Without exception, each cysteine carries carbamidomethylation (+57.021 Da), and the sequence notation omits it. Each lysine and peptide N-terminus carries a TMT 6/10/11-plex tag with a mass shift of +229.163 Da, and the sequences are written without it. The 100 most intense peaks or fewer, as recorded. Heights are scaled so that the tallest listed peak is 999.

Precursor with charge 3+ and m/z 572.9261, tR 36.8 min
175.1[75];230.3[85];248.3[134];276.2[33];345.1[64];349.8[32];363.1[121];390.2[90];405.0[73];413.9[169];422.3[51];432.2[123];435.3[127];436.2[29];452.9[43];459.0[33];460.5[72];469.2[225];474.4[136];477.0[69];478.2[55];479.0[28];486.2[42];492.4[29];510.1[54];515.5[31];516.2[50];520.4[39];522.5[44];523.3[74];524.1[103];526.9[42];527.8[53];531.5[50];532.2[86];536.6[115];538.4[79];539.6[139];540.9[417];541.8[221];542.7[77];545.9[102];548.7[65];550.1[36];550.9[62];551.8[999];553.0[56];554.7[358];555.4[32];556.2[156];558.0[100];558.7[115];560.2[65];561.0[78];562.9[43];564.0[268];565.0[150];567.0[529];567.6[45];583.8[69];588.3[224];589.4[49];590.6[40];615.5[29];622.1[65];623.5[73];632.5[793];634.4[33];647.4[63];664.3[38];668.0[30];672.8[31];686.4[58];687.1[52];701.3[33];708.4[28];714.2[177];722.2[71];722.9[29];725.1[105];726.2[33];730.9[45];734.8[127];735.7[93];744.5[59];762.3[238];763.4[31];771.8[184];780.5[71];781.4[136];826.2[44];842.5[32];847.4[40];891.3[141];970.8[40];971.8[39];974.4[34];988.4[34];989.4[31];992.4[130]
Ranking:
* CPCDETHNEAVR (confidence 0.99)
Modified residues: only the fixed ones; Mass error: +0.4 ppm; Intensity explained: 24%; Bond coverage: 8 of 11; Precursor neutral mass: 1715.756 Da
Fragment assignments:
175.1  y1
474.4  y4
588.3  y5
363.1  y6 2+
413.9  y7 2+
478.2  y8 2+
664.3  y11 2+
390.2  b1
647.4  b3
762.3  b4
891.3  b5
992.4  b6
771.8  b11 2+
469.2  b2-H2O or y8-H2O 2+
567.0  prec-H2O 3+
589.4  y5 iso1
763.4  b4 iso1

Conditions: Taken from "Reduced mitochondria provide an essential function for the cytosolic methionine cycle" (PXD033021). Species: Paratrimastix pyriformis. Experimental condition: material: cells; tmt channels: differential centrifugation subcellular fractions (LOPIT). The protease used was trypsin. Spectra from Orbitrap Fusion, fragmentation method CID. Fragments were measured at unit resolution, so match them within 0.5 m/z.